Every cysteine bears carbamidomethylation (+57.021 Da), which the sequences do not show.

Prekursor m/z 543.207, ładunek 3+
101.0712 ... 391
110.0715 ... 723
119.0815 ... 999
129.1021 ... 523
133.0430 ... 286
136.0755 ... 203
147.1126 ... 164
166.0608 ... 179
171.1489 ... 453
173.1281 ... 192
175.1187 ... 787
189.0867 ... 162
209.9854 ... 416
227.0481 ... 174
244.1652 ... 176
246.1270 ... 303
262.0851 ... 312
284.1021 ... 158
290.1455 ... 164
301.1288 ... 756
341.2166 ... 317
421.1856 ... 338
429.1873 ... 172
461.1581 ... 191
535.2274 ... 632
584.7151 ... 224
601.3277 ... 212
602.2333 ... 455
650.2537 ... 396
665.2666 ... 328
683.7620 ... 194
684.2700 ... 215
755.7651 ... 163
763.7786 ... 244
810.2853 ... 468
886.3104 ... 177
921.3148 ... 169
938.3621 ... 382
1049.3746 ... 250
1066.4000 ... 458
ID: TCYHQQCDNMDR
Estimated confidence: almost certain, 99%
Calculated monoisotopic mass: 1626.5973 Da | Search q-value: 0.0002 | Order not fixed by the main ion series: none
Annotated peaks:
101.0712 ... 391 (immonium Q)
110.0715 ... 723 (immonium H)
119.0815 ... 999 (?)
129.1021 ... 523 (?)
133.0430 ... 286 (immonium C(cam))
136.0755 ... 203 (immonium Y)
147.1126 ... 164 (?)
166.0608 ... 179 (?)
171.1489 ... 453 (?)
173.1281 ... 192 (?)
175.1187 ... 787 (y_1)
189.0867 ... 162 (?)
209.9854 ... 416 (?)
227.0481 ... 174 (?)
244.1652 ... 176 (?)
246.1270 ... 303 (?)
262.0851 ... 312 (b_2)
284.1021 ... 158 (?)
290.1455 ... 164 (y_2)
301.1288 ... 756 (int(YH))
341.2166 ... 317 (?)
421.1856 ... 338 (y_3)
429.1873 ... 172 (int(YHQ))
461.1581 ... 191 (y_7-NH3++)
535.2274 ... 632 (y_4)
584.7151 ... 224 (?)
601.3277 ... 212 (?)
602.2333 ... 455 (y_9++)
650.2537 ... 396 (y_5)
665.2666 ... 328 (?)
683.7620 ... 194 (y_10++)
684.2700 ... 215 (y_10++ isotope)
755.7651 ... 163 (?)
763.7786 ... 244 (y_11++)
810.2853 ... 468 (y_6)
886.3104 ... 177 (?)
921.3148 ... 169 (y_7-NH3)
938.3621 ... 382 (?)
1049.3746 ... 250 (y_8-NH3)
1066.4000 ... 458 (y_8)

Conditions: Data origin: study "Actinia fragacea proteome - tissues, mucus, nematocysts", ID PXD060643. The sample originates from Actinia fragacea. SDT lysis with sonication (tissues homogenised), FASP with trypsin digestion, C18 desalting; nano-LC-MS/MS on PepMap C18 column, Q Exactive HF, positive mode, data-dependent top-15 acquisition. Experimental condition: extract: SDT buffer protein extract, trypsin digest. The peptides result from digestion with trypsin. Spectrometer: Q Exactive HF.